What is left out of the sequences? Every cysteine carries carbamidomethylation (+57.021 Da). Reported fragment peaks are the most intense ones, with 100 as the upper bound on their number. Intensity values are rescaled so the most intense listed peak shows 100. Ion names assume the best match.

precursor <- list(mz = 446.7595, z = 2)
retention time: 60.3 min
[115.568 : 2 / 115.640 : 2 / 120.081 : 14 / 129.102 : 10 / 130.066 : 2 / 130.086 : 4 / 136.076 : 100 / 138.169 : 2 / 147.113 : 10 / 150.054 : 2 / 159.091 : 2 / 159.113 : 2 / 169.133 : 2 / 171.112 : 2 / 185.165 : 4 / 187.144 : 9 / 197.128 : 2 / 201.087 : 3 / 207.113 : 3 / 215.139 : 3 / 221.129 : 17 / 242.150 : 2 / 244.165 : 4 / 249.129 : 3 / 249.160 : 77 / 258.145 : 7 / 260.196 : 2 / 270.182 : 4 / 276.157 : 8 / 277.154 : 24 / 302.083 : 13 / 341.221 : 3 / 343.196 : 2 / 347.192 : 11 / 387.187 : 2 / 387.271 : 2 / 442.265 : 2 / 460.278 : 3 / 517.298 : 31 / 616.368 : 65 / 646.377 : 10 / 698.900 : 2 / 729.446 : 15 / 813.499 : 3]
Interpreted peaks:
- 147.113: y1 +K
- 276.157: y2 +E
- 347.192: y3 +A
- 460.278: y4 +L
- 517.298: y5 +G
- 616.368: y6 +V
- 729.446: y7 +L
- 277.154: b2 +YL
- 129.102: y1-H2O
- 130.086: y1-NH3
- 258.145: y2-H2O
- 442.265: y4-H2O
- 249.160: a2
- 171.112: int GL
- 201.087: int AE
- 242.150: int GLA
- 270.182: int LVG
- 341.221: int VGLA
- 136.076: immonium Y
Potential peptides:
* YLVGLAEK: 0.99
Molecular formula: C42H69N9O12 | Theoretical neutral mass: 891.5066 Da | Bonds covered: 7 of 7 | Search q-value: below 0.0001 | Taxon: Liquorilactobacillus hordei | Residues whose order the peaks leave open: none

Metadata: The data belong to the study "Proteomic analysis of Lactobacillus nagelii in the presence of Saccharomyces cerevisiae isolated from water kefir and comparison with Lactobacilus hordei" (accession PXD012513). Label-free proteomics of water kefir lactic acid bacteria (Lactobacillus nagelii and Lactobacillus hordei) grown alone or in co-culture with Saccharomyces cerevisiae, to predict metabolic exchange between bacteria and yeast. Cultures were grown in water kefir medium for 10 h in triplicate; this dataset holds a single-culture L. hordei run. Digestion of the proteins employed trypsin. Note that the data were acquired on Q Exactive HF with HCD fragmentation.